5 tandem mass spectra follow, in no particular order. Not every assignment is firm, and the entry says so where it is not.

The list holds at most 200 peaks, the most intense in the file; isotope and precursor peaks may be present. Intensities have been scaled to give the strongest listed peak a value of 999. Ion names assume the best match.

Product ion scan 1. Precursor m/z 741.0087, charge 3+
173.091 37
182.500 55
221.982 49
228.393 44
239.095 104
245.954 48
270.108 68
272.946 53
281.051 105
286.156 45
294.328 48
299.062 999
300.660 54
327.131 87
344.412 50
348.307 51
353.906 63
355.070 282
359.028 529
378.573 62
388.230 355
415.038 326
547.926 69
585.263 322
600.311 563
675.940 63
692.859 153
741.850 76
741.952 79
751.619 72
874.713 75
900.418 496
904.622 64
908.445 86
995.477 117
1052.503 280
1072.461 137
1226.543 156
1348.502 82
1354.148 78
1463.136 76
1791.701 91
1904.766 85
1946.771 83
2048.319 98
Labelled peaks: 388.230 y4, 600.311 y6, 300.660 y6^2, 900.418 y10, 1072.461 y12, 585.263 y13^2, 1226.543 y14, 908.445 b9, 995.477 b10, 1052.503 b11, 270.108 internal-PGD, 327.131 internal-GPGD
Possible peptides: {"KPAPDAQAESGPGDGGGEPDGGVR": 0.90}
Mass error: -0.0 ppm | Bonds covered: 7 of 23

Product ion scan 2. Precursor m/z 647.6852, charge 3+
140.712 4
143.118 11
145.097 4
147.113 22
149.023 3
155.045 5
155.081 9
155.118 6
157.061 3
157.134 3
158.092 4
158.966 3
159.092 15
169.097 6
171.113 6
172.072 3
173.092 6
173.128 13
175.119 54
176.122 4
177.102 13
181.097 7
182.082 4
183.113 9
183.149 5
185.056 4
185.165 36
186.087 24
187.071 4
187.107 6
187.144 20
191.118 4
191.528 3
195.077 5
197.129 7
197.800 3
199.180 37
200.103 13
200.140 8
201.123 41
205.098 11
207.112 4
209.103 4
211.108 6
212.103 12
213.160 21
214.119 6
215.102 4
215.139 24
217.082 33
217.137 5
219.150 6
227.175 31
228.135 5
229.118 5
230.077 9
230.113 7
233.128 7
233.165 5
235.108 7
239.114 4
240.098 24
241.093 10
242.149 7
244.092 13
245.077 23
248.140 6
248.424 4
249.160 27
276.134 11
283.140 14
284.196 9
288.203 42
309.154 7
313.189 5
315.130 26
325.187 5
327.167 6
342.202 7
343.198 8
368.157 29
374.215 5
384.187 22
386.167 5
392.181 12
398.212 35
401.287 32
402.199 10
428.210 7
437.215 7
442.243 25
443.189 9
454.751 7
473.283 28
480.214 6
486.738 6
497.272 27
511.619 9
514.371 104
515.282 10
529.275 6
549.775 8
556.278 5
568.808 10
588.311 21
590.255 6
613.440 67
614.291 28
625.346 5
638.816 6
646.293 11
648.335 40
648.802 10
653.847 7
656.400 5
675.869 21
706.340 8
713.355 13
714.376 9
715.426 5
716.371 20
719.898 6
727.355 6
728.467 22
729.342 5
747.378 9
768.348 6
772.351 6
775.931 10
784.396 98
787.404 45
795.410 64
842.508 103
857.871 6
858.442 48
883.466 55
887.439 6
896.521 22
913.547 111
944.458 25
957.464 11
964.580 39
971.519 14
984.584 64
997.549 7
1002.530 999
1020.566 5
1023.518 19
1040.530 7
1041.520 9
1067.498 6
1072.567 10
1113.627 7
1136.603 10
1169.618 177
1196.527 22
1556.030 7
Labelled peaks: 175.119 y1, 288.203 y2, 401.287 y3, 514.371 y4, 613.440 y5, 728.467 y6, 842.508 y7, 913.547 y8, 984.584 y9, 1113.627 y10, 173.092 b2, 402.199 b4, 515.282 b5, 714.376 b7, 957.464 b9, 158.092 y1-NH3, 896.521 y8-NH3, 155.081 b2-H2O, 283.140 b3-H2O, 384.187 b4-H2O, 497.272 b5-H2O, 145.097 a2, 313.189 internal-LQA, 315.130 internal-ANE, 325.187 internal-QTL-H2O, 343.198 internal-QTL, 386.167 internal-ANEA, 443.189 internal-QANE, 176.122 y1 M+1
Possible peptides: {"ATQTLQANEAANDVLILR": 0.99}
Mass error: +0.5 ppm | Bonds covered: 14 of 17

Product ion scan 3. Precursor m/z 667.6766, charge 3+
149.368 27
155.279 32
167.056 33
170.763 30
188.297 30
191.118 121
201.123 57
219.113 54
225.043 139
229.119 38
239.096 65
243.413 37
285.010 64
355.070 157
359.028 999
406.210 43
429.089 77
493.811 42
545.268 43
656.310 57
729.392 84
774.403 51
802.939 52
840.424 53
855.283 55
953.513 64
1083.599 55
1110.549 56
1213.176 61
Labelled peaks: 656.310 y6, 840.424 y8, 953.513 y9, 219.113 b2, 191.118 a2
Possible peptides: {"AFVEWSQSLLLAAEGSHR": 0.60}

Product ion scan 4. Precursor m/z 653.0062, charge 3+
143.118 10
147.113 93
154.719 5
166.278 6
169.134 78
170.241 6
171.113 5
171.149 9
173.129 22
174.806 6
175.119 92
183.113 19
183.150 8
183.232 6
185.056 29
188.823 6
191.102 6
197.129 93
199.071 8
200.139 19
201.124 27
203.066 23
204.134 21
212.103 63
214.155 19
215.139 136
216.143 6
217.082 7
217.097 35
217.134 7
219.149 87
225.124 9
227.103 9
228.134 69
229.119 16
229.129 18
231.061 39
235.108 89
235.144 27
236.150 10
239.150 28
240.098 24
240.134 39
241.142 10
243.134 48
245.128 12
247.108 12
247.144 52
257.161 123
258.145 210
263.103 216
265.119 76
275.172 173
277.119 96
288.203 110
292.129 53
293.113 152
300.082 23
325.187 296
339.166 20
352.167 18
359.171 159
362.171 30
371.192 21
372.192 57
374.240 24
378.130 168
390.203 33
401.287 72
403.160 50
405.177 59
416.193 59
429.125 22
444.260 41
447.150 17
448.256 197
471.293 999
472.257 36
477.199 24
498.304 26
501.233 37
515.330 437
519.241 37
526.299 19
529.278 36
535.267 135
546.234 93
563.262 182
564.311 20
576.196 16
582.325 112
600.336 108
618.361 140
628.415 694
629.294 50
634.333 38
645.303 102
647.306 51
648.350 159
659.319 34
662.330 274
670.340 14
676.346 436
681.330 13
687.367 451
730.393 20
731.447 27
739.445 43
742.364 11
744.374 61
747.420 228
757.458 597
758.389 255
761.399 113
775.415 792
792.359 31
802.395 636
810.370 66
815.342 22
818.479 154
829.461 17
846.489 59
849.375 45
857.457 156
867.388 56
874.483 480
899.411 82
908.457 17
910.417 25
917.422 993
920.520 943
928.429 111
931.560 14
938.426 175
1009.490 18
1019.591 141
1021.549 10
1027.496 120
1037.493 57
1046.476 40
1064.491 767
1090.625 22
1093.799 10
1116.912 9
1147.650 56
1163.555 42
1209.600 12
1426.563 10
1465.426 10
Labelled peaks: 175.119 y1, 288.203 y2, 401.287 y3, 515.330 y4, 628.415 y5, 757.458 y6, 920.520 y7, 1019.591 y8, 1090.625 y9, 1147.650 y10, 243.134 b2, 390.203 b3, 519.241 b4, 647.306 b5, 810.370 b6, 867.388 b7, 938.426 b8, 1037.493 b9, 498.304 y4-NH3, 739.445 y6-H2O, 225.124 b2-H2O, 372.192 b3-H2O, 501.233 b4-H2O, 629.294 b5-H2O, 792.359 b6-H2O, 849.375 b7-H2O, 215.139 a2, 228.134 internal-GAV, 292.129 internal-YGA, 405.177 internal-FEQ, 216.143 a2 M+1
Possible peptides: {"ELFEQYGAVYEINILR": 0.99}
Mass error: -1.3 ppm | Bonds covered: 14 of 15

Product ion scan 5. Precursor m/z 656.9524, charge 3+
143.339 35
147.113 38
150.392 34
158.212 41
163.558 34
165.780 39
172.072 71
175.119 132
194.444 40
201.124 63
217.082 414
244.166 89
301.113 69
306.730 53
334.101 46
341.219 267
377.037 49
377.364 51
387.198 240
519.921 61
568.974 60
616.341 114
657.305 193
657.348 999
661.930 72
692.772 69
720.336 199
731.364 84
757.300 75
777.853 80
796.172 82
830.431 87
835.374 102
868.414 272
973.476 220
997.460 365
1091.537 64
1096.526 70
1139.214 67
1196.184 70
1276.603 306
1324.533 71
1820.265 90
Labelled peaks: 175.119 y1, 387.198 y3, 616.341 y5, 731.364 y6, 830.431 y7, 1276.603 y11, 720.336 y12^2, 777.853 y13^2, 172.072 b2, 301.113 b3
Possible peptides: {"NGENDYTEDTVDTKPDR": 0.99}
Mass error: +0.5 ppm | Bonds covered: 10 of 16

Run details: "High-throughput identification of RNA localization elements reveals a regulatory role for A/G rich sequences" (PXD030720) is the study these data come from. organism=Mus musculus. The proteins had been digested by trypsin. The measurements were made on Q Exactive HF. The software merged each recognised isotope cluster into one peak at charge 1.